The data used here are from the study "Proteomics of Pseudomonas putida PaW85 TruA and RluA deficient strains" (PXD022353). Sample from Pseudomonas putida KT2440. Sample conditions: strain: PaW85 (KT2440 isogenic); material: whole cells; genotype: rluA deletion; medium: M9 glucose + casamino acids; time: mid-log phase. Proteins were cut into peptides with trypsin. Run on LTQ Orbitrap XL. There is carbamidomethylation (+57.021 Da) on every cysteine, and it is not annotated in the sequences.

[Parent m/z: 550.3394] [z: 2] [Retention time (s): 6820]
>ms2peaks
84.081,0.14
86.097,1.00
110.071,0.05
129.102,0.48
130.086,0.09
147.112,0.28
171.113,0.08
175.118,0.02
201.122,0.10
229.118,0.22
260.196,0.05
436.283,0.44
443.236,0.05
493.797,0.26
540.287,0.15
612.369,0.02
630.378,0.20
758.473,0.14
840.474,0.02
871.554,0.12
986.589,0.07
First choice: IDLKEQLLK, probability 0.99
PTMs: none
Chemical formula: C50H90N12O15
Mass error: -0.6 ppm
Bonds covered: 6 of 8
Source protein: NAD-specific glutamate dehydrogenase (gdhB, Q88L55)
Protein positions: 1288-1296
Species: Pseudomonas putida
Neutral mass: 1098.664 Da
Peaks accounted for:
mz,ion
86.10,imm(L/I)
129.10,y1-H2O
436.28,y7 2+
147.11,y1
493.80,y8 2+
229.12,b2
630.38,y5
84.08,imm(K-NH3)
758.47,y6
871.55,y7
201.12,a2
130.09,y1-NH3
986.59,y8
260.20,y2
840.47,b7
612.37,y5-H2O